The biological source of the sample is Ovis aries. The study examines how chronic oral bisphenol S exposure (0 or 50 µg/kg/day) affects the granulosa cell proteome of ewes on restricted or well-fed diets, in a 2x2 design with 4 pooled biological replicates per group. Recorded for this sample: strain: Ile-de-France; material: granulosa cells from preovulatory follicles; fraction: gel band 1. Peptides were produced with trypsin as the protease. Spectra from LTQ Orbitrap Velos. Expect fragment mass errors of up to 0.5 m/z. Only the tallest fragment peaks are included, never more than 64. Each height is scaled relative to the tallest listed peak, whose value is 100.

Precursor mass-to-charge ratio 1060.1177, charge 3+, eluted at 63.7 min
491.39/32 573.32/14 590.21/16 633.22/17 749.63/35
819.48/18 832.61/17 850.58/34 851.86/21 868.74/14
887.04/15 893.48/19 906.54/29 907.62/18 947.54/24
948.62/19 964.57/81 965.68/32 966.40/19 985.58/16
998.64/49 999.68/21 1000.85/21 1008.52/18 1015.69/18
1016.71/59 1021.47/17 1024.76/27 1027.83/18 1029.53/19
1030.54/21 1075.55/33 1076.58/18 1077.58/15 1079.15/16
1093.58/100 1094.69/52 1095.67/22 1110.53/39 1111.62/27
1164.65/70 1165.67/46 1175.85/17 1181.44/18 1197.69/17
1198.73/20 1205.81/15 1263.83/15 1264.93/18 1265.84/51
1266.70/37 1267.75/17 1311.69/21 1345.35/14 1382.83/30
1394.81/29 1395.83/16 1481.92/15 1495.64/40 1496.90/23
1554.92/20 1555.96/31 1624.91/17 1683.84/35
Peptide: TKC(cam)DQWSGFSGGAIEC(cam)ETAENTEEC(cam)IAK (almost certain, 99%)
Mods: carbamidomethylation on C3, carbamidomethylation on C16 and carbamidomethylation on C25; Formula: C130H200N36O51S3; Precursor error: -0.4 ppm; Bond coverage: 16 of 27; Measured neutral mass: 3177.331 Da
Identified fragments:
mz,ion
491.39,y4
749.63,y6
819.48,b6
832.61,y7-18
850.58,y7
906.54,b7
907.62,b7 isotope
947.54,y8-17
964.57,y8
965.68,y8 isotope
1093.58,y9
1094.69,y9 isotope
1110.53,b9
1111.62,b9 isotope
1164.65,y10
1165.67,y10 isotope
1197.69,b10
1265.84,y11
1266.70,y11 isotope
1311.69,b12
1382.83,b13
1394.81,y12
1395.83,y12 isotope
1554.92,y13
1624.91,b15
1683.84,y14